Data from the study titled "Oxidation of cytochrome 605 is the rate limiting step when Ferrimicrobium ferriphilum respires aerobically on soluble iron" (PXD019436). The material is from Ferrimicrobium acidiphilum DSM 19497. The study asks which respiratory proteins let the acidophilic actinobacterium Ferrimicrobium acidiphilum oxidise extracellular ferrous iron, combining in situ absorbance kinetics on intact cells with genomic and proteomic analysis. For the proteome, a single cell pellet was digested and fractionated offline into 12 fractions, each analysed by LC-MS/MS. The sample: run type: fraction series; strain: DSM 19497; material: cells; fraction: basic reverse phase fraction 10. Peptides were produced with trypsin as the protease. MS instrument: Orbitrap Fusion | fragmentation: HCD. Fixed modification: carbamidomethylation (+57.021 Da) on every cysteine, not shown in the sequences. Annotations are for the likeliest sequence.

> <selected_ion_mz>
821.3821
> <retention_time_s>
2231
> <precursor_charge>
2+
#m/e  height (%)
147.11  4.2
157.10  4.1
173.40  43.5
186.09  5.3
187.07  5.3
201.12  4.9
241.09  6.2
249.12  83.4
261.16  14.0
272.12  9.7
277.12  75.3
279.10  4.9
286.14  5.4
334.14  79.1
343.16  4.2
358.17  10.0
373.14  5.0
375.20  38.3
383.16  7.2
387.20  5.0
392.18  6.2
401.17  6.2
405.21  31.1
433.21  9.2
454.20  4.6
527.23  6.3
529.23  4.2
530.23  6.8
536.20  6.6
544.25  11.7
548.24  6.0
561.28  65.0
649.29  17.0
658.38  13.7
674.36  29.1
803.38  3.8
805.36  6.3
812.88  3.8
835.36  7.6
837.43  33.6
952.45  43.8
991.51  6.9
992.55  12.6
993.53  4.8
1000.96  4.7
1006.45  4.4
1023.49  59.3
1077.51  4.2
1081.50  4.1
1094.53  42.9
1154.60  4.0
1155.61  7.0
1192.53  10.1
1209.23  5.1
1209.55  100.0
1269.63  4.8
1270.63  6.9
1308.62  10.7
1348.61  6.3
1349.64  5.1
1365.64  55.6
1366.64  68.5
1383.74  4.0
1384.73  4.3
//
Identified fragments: 147.11 (y1), 157.10 (int(GV)), 187.07 (int(EG)), 249.12 (a2), 261.16 (y2), 272.12 (int(GVD)), 277.12 (b2), 279.10 (int(DY)), 286.14 (int(EGV)), 334.14 (b3), 343.16 (int(GVDA)), 358.17 (y3-NH3), 373.14 (int(DAAD)), 375.20 (y3), 392.18 (int(DYL)), 401.17 (int(EGVD)), 405.21 (a4), 433.21 (b4), 530.23 (b5-H2O), 544.25 (y4-NH3), 548.24 (b5), 561.28 (y4), 674.36 (y5), 837.43 (y6), 952.45 (y7), 1006.45 (y8-NH3), 1023.49 (y8), 1077.51 (y9-NH3), 1094.53 (y9), 1192.53 (y10-NH3), 1209.55 (y10), 1308.62 (y11), 1348.61 (y12-NH3), 1365.64 (y12), 1366.64 (y12+i)
Putative IDs: {"FEGVDAADYLWNNK": "very high, 99%"}
Elemental formula: C75H104N18O24
Share of listed intensity explained: 81%
Bonds covered: 12 of 13
Order not fixed by the main ion series: F1-E2